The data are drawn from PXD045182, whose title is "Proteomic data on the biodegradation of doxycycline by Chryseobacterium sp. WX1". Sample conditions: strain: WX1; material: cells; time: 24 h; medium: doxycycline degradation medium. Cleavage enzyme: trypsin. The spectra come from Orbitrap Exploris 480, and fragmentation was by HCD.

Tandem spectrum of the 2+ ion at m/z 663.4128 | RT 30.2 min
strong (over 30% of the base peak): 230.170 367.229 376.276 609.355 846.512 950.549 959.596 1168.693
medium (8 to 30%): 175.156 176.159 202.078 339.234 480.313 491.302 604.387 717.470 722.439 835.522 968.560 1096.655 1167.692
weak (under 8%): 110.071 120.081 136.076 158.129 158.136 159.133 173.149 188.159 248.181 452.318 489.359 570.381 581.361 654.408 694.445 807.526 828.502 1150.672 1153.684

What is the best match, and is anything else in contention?
* (+229.16)-HLELLDK(+229.16) - 99%

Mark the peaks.
imm(H) 110.071
tag ion 230.170
a1+ 339.234
b1+ 367.229
y1+ 376.276
a2+ 452.318
b2+ 480.313
y2+ 491.302
a3+ 581.361
y3+ 604.387
b3+ 609.355
precursor-H2O++ 654.408
a4+ 694.445
y4+ 717.470
b4+ 722.439
a5+ 807.526
y5-H2O+ 828.502
b5+ 835.522
y5+ 846.512
b6+ 950.549
y6+ 959.596

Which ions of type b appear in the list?
b1, b2, b3, b4, b5 and b6.

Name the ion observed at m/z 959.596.
The m/z 959.596 peak is y6+, meaning the last 6 residues (LELLDK), charge 1+.

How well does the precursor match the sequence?
The m/z calculates to 663.4133, so the error is -0.7 ppm.